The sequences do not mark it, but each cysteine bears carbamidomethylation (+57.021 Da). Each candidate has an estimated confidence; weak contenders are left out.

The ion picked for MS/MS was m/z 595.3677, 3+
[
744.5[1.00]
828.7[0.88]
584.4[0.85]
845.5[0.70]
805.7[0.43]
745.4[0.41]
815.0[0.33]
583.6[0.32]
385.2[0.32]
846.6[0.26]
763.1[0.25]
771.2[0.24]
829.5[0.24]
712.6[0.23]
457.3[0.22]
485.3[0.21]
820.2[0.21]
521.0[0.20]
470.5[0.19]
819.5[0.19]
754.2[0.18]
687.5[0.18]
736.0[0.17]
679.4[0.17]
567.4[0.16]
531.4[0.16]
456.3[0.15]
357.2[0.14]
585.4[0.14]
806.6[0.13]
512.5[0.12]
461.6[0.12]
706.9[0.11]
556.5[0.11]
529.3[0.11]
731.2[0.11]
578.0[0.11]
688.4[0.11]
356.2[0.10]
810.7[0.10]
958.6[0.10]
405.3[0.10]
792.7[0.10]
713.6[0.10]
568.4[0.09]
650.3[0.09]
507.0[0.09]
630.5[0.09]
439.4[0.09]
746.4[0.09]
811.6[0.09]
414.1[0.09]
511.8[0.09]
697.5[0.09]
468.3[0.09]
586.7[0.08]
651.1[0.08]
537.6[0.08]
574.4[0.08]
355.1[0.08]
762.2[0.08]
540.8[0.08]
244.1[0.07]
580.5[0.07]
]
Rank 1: KDQIVKNLTGGVASLIK (99%)
PTMs: none | Intensity explained: 60% | Bonds covered: 12 of 16 | Observed mass: 1783.081 Da
Ions assigned:
b2	244.1
a4	457.3
b4-17	468.3
b8^2+	470.5
b4	485.3
b9^2+	521.0
y5	531.4
b5-17	567.4
b11^2+	578.0
b5	584.4
b5 isotope	585.4
y6	630.5
y13^2+	650.3
y7	687.5
y7 isotope	688.4
b6	712.6
b6 isotope	713.6
y8	744.5
y8 isotope	745.4
b15-18^2+	754.2
y15-18^2+	762.2
b15^2+	763.1
y15^2+	771.2
b16^2+ or y16-18^2+	819.5
y16^2+	828.7
y9	845.5
y9 isotope	846.6
y10	958.6

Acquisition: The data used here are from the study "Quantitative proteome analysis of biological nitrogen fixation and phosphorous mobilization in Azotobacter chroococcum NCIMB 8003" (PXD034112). Experimental condition: organism: Azotobacter chroococcum; strain: NCIMB 8003; material: cells. Cleavage enzyme: trypsin. MS instrument: Orbitrap Fusion | fragmentation: CID. Fragment masses are of low resolution, good to about 0.5 m/z.